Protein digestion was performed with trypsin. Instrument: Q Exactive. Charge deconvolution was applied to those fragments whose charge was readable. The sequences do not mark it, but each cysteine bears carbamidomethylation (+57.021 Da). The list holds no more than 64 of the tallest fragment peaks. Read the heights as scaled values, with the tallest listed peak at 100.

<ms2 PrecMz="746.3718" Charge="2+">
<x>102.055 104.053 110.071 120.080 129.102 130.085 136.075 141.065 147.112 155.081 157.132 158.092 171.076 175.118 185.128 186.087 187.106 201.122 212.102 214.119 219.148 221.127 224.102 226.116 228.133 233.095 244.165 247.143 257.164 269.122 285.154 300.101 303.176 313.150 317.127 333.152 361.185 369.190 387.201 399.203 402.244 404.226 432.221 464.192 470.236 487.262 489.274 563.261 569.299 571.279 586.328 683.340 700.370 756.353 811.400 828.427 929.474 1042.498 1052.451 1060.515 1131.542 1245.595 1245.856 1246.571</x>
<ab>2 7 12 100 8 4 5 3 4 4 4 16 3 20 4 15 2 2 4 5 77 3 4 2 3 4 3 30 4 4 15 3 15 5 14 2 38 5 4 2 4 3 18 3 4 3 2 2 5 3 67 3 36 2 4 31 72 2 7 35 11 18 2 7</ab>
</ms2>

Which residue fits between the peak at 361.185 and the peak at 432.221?
Gap 71.036: alanine (A), residue mass 71.037.

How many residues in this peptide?
13 amino acid residues.

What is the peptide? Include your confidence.
FVNAMTQNPSVQR - 99%

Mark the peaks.
  175.118 y1
  303.176 y2
  402.244 y3
  489.274 y4
  586.328 y5
  700.370 y6
  828.427 y7
  929.474 y8
  1060.515 y9
  1131.542 y10
  1245.595 y11
  247.143 b2
  361.185 b3
  432.221 b4
  563.261 b5
  158.092 y1-NH3
  569.299 y5-NH3
  683.340 y6-NH3
  811.400 y7-NH3
  1042.498 y9-H2O
  219.148 a2
  404.226 a4
  186.087 NA internal
  187.106 SV internal
  212.102 NP internal
  214.119 VN internal
  228.133 VQ internal
  233.095 MT internal
  285.154 VNA internal
  317.127 NAM internal
  104.053 immonium M
  120.080 immonium F

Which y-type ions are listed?
y1, y2, y3, y4, y5, y6, y7, y8, y9, y10 and y11.

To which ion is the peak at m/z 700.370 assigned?
The signal at m/z 700.370 is annotated y6: the last 6 residues (NPSVQR), charge 1+.